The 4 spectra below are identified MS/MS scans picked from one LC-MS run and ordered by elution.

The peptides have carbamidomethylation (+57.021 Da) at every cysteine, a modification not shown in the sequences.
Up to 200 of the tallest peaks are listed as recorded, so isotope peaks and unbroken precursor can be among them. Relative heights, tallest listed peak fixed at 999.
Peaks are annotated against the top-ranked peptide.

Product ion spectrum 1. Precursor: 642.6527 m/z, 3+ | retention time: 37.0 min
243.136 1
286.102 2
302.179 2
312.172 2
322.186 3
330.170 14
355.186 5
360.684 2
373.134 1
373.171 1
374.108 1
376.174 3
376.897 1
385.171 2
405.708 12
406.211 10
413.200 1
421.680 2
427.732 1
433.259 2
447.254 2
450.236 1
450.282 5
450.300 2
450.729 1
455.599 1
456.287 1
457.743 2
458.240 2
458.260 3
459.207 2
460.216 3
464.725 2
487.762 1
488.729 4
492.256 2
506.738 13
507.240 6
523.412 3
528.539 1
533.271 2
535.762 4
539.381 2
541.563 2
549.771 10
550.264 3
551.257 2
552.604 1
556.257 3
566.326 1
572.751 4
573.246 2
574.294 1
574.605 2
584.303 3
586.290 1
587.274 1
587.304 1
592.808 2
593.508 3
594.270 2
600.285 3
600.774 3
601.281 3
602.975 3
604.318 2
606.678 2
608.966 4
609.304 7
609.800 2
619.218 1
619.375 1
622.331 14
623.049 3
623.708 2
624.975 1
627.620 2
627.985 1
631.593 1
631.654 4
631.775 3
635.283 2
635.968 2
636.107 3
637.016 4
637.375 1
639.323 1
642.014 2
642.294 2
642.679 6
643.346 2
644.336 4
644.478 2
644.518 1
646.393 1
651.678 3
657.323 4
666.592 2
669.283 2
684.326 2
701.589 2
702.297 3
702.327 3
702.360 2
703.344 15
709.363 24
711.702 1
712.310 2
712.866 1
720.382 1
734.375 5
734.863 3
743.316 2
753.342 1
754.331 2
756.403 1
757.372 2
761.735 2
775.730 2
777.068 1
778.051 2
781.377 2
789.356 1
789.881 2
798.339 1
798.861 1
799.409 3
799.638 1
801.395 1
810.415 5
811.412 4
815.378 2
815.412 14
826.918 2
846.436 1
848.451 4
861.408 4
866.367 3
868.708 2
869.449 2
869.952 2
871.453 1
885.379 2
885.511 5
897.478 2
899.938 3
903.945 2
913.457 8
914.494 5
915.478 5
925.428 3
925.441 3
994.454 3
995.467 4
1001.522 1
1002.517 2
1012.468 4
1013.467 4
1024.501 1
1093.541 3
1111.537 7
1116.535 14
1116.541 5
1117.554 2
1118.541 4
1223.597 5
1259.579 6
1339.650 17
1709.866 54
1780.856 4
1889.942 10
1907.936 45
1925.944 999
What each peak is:
y3 +FRK	450.282
y5 +GD	622.331
y6 +S	709.363
y6++	355.186
y7 +T	810.415
y7++	405.708
y8 +D	925.441
y9 +S	1012.468
y9++	506.738
y10 +V	1111.537
y12 +DI	1339.650
y13++ +K	734.375
y15 +LE	1709.866
y16+++ +D	608.966
b3 +TDL	330.170
b4 +E	459.207
b5 +K	587.304
b6 +D	702.327
b7 +I	815.412
b8 +V	914.494
b8++	457.743
b9 +S	1001.522
b10 +D	1116.535
b11++ +T	609.304
y3-NH3	433.259
y5-H2O	604.318
y9-H2O	994.454
y10-H2O	1093.541
y14-H2O++	789.881
y15-H2O++	846.436
y16-H2O++	903.945
b6-H2O	684.326
b9-H2O++	492.256
b10-H2O++	549.771
b10-NH3++	550.264
b11-H2O++	600.285
precursor	1925.944
y7++ isotope	406.211
y9++ isotope	507.240
b11++ isotope	609.800
y7 isotope	811.412
b9 isotope	1002.517
y9 isotope	1013.467
Candidate sequences:
#1 TDLEKDIVSDTSGDFRK (0.90)
Modifications: none; Formula: C81H132N22O32; Calculated monoisotopic mass: 1924.9378 Da; Bond coverage: 13 of 16

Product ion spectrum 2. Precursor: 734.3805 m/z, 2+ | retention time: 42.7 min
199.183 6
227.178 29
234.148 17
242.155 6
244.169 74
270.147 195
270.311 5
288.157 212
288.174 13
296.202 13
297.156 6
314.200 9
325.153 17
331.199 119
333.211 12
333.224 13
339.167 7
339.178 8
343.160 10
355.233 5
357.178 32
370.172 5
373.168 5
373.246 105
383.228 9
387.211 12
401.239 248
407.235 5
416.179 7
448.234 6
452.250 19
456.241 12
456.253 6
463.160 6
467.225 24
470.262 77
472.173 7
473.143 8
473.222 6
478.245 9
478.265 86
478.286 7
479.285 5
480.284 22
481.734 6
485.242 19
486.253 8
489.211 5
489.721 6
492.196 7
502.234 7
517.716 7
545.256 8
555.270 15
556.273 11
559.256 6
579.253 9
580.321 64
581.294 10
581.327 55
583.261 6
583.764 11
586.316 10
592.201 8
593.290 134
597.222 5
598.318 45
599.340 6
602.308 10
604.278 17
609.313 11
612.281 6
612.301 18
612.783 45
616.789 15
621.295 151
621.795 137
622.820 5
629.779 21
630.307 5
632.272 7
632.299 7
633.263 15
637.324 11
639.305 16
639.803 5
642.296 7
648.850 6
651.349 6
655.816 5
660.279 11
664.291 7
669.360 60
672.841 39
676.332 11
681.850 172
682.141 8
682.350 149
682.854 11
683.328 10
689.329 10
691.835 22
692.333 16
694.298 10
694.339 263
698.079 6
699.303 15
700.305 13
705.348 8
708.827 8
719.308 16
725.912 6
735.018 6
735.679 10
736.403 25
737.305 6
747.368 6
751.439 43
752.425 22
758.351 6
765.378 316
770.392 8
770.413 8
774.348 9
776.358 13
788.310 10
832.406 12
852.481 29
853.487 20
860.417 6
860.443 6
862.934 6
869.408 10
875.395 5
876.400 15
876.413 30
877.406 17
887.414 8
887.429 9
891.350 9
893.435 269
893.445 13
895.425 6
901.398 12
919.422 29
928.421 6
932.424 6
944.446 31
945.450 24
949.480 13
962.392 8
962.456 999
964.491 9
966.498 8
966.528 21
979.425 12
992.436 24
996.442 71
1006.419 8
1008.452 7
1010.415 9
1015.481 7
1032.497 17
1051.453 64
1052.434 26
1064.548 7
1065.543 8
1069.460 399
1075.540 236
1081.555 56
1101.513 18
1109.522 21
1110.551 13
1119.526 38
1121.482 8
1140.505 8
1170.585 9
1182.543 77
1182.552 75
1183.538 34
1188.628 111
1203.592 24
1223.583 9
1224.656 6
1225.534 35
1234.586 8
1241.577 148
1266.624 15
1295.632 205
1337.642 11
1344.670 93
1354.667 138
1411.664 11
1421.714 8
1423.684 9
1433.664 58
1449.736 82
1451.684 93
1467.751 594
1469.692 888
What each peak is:
y2 +SK	234.148
y3 +V	333.211
y4 +F	480.284
y7 +GIT	751.439
y8 +T	852.481
y9 +N	966.528
y10 +D	1081.555
y11 +C	1241.577
y11++	621.295
y12 +I	1354.667
b2 +II	227.178
b3 +C	387.211
b4 +D	502.234
b7 +NTG	774.348
b8 +I	887.429
y10-NH3	1064.548
y11-H2O	1223.583
y11-H2O++	612.301
y11-NH3++	612.783
y12-NH3	1337.642
b6-H2O	699.303
b8-H2O	869.408
a2	199.183
precursor	1467.751
y11++ isotope	621.795
b6-H2O isotope	700.305
y8 isotope	853.487
y10-NH3 isotope	1065.543
Candidate sequences:
#1 IICDNTGITFVSK (0.90)
Modifications: only the fixed ones; Formula: C64H106N16O21S; Calculated monoisotopic mass: 1466.7439 Da; Bond coverage: 11 of 12

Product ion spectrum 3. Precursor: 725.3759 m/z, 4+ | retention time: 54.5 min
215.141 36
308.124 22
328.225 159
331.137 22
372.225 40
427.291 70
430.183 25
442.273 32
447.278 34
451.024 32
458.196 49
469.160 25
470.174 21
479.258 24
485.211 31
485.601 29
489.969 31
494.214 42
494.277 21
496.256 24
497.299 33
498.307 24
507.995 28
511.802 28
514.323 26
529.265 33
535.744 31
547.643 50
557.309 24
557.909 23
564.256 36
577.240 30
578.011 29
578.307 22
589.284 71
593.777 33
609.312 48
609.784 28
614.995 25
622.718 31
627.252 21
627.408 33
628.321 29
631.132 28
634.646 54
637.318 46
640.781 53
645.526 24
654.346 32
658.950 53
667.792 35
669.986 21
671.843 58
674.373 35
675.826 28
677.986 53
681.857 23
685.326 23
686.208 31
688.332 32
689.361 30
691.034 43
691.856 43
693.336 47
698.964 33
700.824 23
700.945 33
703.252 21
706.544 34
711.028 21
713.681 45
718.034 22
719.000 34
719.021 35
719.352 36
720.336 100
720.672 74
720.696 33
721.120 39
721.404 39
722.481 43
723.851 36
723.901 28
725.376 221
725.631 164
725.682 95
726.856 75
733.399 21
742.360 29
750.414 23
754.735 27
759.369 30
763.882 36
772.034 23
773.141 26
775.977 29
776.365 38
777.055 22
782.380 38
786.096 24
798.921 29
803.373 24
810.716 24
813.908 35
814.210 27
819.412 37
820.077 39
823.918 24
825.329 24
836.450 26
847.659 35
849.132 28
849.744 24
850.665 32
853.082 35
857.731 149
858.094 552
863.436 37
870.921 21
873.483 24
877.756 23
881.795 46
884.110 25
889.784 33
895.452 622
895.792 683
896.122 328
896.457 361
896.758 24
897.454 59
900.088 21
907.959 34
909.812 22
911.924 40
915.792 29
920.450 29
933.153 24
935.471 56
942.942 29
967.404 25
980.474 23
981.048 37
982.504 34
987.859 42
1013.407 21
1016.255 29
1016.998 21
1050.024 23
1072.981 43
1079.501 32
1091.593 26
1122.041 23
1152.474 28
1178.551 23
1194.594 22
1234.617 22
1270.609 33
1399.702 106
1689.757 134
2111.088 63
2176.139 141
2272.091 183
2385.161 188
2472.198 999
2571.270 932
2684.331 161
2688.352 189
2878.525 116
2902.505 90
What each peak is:
y6	589.284
y12++	637.318
y16	1689.757
y20+++	720.336
y21 +L	2272.091
y22 +L	2385.161
y23 +S	2472.198
y24 +V	2571.270
y25 +L	2684.331
y25+++	895.452
y25++++	671.843
y26+++ +I	933.153
b2 +TI	215.141
b3 +L	328.225
b4 +V	427.291
b5 +S	514.323
b6 +L	627.408
y12-H2O++	628.321
b7-H2O	722.481
precursor-NH3++++	721.120
precursor++++	725.376
internal RDEG	458.196
y20+++ isotope	720.672
precursor++++ isotope	725.631
y25+++ isotope	895.792
y25+++ 2nd isotope	896.122
y25+++ 3rd isotope	896.457
Candidate sequences:
#1 TILVSLLQANRDEGDNVDKDLAGQDAK (0.90)
Modifications: none; Formula: C121H204N36O46; Calculated monoisotopic mass: 2897.4730 Da; Bond coverage: 10 of 26

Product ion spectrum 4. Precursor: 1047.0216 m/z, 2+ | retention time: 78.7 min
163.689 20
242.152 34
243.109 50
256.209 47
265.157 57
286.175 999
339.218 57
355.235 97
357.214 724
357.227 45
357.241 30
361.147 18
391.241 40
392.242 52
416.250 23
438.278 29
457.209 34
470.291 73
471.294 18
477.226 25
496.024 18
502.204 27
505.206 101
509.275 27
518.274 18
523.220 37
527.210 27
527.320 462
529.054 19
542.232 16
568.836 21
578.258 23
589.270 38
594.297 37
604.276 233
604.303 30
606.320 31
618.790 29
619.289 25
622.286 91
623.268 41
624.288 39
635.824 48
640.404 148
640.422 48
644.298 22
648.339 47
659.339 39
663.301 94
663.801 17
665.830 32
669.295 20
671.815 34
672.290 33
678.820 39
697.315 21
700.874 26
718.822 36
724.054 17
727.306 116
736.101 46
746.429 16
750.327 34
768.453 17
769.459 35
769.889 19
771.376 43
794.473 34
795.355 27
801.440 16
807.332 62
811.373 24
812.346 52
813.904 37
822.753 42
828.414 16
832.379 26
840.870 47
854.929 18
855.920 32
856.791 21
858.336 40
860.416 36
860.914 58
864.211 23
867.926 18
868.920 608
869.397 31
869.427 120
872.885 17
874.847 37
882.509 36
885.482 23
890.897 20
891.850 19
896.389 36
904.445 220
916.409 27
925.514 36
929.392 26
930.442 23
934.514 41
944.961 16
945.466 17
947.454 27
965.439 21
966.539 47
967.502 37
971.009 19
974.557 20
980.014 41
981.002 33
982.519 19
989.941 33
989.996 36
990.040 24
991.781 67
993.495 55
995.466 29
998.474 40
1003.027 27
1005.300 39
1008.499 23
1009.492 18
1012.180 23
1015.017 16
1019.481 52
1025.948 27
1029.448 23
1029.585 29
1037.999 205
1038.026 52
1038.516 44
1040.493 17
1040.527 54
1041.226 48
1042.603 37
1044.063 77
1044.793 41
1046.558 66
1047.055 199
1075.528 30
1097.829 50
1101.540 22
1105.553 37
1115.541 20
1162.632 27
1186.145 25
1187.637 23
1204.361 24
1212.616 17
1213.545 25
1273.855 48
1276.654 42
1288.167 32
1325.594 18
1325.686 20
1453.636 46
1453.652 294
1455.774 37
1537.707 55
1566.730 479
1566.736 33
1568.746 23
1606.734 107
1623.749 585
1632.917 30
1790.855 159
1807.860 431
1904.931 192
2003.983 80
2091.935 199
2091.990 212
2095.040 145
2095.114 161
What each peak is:
y3 +PVA	286.175
y4 +A	357.214
y5 +L	470.291
y6 +G	527.320
y7 +I	640.404
y8 +Q	768.453
y9 +N	882.509
b4	523.220
b5 +V	622.286
b8 +FDR	1040.493
b11 +GNN	1325.594
b11++	663.301
b12 +Q	1453.652
b13 +I	1566.736
b14 +G	1623.749
b15++ +L	868.920
b16 +A	1807.860
b16++	904.445
b17 +P	1904.931
b18 +V	2003.983
y18-H2O++	982.519
b4-H2O	505.206
b5-H2O	604.276
b12-NH3++	718.822
b14-NH3	1606.734
b15-NH3++	860.416
b16-NH3	1790.855
b18-H2O++	993.495
a5	594.297
precursor-H2O++	1038.026
internal QI	242.152
internal NQ	243.109
internal IGLA	355.235
internal VFDR	518.274
y5 isotope	471.294
b11++ isotope	663.801
b15-NH3++ isotope	860.914
b15++ isotope	869.427
Candidate sequences:
#1 [-17.0265]-QYFTVFDRGNNQIGLAPVA (0.99)
Modifications: cyclisation to pyroglutamate on the N-terminus; Formula: C96H141N25O28; Calculated monoisotopic mass: 2092.0378 Da; Bond coverage: 12 of 18

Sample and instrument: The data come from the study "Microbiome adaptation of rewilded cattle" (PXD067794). Sample source (organism): Bos taurus. Proteolysis was carried out with trypsin. Run on timsTOF Pro.